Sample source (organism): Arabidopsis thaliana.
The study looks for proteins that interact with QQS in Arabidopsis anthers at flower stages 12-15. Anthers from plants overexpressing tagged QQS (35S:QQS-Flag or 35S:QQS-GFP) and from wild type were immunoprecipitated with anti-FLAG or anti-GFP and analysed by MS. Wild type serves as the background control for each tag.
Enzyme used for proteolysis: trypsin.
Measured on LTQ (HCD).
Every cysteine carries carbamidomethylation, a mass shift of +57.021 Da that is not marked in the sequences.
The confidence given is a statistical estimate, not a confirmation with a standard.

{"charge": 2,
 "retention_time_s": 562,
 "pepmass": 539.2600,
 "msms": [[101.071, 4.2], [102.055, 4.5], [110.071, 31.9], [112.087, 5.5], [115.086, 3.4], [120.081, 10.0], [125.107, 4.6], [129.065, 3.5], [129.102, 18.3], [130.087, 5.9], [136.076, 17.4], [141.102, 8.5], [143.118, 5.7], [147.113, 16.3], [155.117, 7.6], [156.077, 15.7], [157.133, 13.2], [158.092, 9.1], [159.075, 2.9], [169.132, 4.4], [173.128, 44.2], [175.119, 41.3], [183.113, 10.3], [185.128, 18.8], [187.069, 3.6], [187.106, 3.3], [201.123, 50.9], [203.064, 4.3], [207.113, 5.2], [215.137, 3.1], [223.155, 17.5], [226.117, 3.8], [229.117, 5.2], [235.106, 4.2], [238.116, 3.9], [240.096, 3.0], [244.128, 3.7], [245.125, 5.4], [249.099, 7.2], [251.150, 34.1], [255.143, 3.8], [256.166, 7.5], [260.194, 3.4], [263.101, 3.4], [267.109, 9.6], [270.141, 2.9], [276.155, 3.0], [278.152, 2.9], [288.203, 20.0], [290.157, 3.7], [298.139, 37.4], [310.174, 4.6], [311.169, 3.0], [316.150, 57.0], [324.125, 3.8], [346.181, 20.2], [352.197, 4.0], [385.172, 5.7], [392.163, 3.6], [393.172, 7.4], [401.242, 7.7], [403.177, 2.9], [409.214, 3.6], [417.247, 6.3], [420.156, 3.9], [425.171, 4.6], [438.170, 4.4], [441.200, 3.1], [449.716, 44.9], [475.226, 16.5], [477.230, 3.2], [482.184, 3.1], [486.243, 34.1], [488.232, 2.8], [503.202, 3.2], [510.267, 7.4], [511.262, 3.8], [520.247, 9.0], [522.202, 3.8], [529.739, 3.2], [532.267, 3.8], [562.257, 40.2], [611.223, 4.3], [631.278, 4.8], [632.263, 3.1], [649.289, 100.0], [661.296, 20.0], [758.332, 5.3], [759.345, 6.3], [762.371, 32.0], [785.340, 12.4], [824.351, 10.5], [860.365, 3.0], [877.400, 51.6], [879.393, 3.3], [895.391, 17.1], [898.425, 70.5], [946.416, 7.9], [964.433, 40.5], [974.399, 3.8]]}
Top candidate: LSDLSSEGNR, probability 0.99
Modified residues: none | Formula: C42H72N14O19 | Calculated mass: 1076.5098 Da | Precursor mass error: -4.1 ppm | Matched intensity: 46% | Bonds covered: 8 of 9
Annotated peaks: 175.119 (y1 +R); 346.181 (y3 +GN); 475.226 (y4 +E); 562.257 (y5 +S); 649.289 (y6 +S); 762.371 (y7 +L); 877.400 (y8 +D); 964.433 (y9 +S); 201.123 (b2 +LS); 316.150 (b3 +D); 158.092 (y1-NH3); 631.278 (y6-H2O); 632.263 (y6-NH3); 860.365 (y8-NH3); 946.416 (y9-H2O); 183.113 (b2-H2O); 298.139 (b3-H2O); 173.128 (a2); 159.075 (EG-CO internal); 187.069 (EG internal); 229.117 (DL internal); 102.055 (imm(E)); 112.087 (imm(R-NH3))